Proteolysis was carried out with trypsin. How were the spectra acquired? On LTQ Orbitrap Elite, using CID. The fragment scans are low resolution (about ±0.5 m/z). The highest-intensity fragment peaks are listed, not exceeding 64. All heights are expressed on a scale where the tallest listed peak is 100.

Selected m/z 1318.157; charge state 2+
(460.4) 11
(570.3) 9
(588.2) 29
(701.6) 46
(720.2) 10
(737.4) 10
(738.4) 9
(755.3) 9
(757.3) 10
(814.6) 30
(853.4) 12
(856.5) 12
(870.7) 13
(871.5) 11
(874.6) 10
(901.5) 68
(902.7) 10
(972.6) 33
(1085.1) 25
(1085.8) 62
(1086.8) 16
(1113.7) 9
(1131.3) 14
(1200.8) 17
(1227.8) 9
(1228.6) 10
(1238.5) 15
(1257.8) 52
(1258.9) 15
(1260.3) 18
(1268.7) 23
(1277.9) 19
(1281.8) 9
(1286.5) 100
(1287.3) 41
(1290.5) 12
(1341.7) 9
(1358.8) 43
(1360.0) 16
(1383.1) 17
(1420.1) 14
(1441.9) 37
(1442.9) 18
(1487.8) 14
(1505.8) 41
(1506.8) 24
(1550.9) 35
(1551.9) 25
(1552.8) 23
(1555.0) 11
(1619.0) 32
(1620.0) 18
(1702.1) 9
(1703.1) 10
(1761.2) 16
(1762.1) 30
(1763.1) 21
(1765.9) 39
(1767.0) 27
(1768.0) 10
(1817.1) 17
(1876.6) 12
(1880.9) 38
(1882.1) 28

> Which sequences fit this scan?
GPGQQTSVDFLM[+15.9949]TGDLASIIQEVGR
Estimated probability: 0.99

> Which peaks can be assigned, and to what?
y4 460.4, y5-H2O 570.3, y5 588.2, y6 701.6, b8-H2O 737.4, b8 755.3, y7 814.6, b9-NH3 853.4, b9 870.7, y8 901.5, y8 13C 902.7, y9 972.6, y10 1085.8, y10 13C 1086.8, b11-NH3 1113.7, y11 1200.8, y12 1257.8, y12 13C 1258.9, y13 1358.8, y13 13C 1360.0, y14-H2O 1487.8, y14 1505.8, y14 13C 1506.8, b15 1550.9, b15 13C 1551.9, y15 1619.0, y15 13C 1620.0, y16 1765.9, y16 13C 1767.0, y17 1880.9, y17 13C 1882.1

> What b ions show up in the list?
b8, b9 and b15.